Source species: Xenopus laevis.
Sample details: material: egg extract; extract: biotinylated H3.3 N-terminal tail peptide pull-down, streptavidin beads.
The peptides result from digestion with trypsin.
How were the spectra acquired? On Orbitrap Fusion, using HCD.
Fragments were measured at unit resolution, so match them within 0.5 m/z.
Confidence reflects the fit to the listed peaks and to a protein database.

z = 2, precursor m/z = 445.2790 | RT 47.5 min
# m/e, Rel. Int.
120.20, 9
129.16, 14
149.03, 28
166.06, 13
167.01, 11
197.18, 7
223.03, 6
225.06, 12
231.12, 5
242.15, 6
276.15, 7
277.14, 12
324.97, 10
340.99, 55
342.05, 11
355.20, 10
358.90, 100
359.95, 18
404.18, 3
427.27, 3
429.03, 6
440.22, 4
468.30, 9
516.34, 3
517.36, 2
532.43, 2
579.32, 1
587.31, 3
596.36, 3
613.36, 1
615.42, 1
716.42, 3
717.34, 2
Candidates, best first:
- KLIIQQF (probable, 90%)
Chemical formula: C43H72N10O10
Calculated monoisotopic mass: 888.5433 Da
Intensity explained: 30%
Cleavages seen: 5 of 6
Neutral mass: 888.543 Da
Labelled peaks:
120.20: immonium F
149.03: y1-NH3
166.06: y1
225.06: b2-NH3
242.15: b2
276.15: y2-H2O
277.14: y2-NH3
355.20: b3
404.18: y3-H2O
468.30: b4
579.32: b5-NH3
596.36: b5